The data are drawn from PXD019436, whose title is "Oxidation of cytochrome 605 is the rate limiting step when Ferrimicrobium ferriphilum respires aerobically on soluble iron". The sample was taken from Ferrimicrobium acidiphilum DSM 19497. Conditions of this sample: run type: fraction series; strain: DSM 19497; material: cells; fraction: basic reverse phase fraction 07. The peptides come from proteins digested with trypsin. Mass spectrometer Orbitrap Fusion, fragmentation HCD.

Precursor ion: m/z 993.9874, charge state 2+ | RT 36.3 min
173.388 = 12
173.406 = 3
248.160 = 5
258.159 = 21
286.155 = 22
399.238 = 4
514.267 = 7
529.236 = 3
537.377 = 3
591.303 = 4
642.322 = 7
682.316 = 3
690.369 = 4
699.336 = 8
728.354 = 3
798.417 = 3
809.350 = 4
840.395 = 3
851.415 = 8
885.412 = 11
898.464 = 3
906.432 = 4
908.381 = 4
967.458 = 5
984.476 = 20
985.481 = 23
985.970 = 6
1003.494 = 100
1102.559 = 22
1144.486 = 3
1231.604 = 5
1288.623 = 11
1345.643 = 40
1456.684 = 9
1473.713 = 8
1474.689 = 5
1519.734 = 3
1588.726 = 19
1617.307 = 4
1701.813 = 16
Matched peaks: [(248.160, "y2 +TK"), (591.303, "y5 +DDI"), (690.369, "y6 +V"), (906.432, "y8 +SE"), (1003.494, "y9 +P"), (1102.559, "y10 +V"), (1231.604, "y11 +E"), (1288.623, "y12 +G"), (1345.643, "y13 +G"), (1473.713, "y14 +Q"), (1588.726, "y15 +D"), (1701.813, "y16 +L"), (851.415, "y16++"), (286.155, "b2 +WV"), (399.238, "b3 +L"), (514.267, "b4 +D"), (642.322, "b5 +Q"), (699.336, "b6 +G"), (885.412, "b8 +GE"), (984.476, "b9 +V"), (1456.684, "y14-NH3"), (728.354, "y14-H2O++"), (682.316, "b6-NH3"), (967.458, "b9-NH3"), (258.159, "a2"), (985.481, "p-NH3++")]
Putative IDs:
  WVLDQGGEVPSEVDDITK [99%]
Chemical formula: C87H135N21O32
Mass error: +1.0 ppm
Matched intensity: 87%
Bond coverage: 12 of 17
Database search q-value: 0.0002
Protein: Potassium-transporting ATPase ATP-binding subunit (kdpB2, A0A0D8FT20)
Protein's organism: Ferrimicrobium acidiphilum
Observed mass: 1985.960 Da
Stretches of unproven order: W1-V2, S11-E12, D14-I16, T17-K18